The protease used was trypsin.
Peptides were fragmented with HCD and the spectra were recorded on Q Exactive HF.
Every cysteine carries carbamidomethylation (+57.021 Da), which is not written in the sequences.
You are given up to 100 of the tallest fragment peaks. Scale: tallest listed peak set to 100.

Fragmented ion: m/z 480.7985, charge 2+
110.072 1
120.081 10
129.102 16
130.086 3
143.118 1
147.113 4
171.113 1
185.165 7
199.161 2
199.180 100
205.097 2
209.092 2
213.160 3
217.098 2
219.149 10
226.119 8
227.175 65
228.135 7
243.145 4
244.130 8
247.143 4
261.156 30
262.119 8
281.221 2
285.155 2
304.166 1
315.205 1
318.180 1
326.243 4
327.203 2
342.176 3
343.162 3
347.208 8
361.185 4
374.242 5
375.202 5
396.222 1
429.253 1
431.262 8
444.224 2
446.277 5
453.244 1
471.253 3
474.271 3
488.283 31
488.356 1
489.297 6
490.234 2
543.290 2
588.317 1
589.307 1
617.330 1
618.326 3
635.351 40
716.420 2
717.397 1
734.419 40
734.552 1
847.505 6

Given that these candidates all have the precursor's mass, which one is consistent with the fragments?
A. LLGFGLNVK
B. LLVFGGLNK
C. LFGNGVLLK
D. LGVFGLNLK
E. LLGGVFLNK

Answer: B (LLVFGGLNK).

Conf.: secure
Annotated peaks: immonium F (120.081) | y1-18 (129.102) | y1-17 (130.086) | int. GL-28 (143.118) | y1 (147.113) | int. GL (171.113) | int. LV-28 (185.165) | a2 (199.180) | int. FG (205.097) | int. LV (213.160) | int. VF-28 (219.149) | b2 (227.175) | int. LN (228.135) | y2-18 (243.145) | y2-17 (244.130) | int. VF (247.143) | y2 (261.156) | int. FGG (262.119) | int. GLN (285.155) | int. VFG (304.166) | y6^2 (318.180) | b3 (326.243) | int. GGLN (342.176) | int. VFGG (361.185) | y3 (374.242) | int. FGGL (375.202) | y4 (431.262) | y5-17 (471.253) | y5 (488.283) | y6-17 (618.326) | y6 (635.351) | y7-17 (717.397) | y7 (734.419) | y8 (847.505)